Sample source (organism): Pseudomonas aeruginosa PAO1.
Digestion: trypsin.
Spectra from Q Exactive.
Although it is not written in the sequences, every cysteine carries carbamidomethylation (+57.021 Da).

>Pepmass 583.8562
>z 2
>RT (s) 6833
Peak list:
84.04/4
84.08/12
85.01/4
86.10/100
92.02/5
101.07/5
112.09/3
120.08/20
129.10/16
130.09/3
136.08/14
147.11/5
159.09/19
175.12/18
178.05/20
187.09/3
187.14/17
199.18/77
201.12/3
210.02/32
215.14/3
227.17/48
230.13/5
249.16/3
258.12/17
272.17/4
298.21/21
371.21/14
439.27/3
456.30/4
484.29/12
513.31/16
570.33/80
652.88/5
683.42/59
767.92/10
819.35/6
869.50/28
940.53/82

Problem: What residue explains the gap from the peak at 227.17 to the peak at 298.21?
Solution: The residue matching the gap of 71.04 is alanine (A), residue mass 71.04.

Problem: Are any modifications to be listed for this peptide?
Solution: Nope.

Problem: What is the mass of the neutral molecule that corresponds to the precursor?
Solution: The value is 1165.698 Da, the product of (m/z − 1.00728) and 2.

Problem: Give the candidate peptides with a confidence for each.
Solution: IIAWLGPQLR, confident

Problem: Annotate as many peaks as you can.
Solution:
* 86.10 = immonium L/I
* 940.53 = y8
* 570.33 = y5
* 199.18 = a2
* 683.42 = y6
* 227.17 = b2
* 869.50 = y7
* 298.21 = b3
* 159.09 = immonium W
* 175.12 = y1
* 258.12 = int AW
* 513.31 = y4
* 371.21 = int IAW
* 484.29 = b4
* 230.13 = int AW-CO
* 101.07 = immonium Q
* 456.30 = a4
* 84.04 = immonium Q-NH3
* 112.09 = immonium R-NH3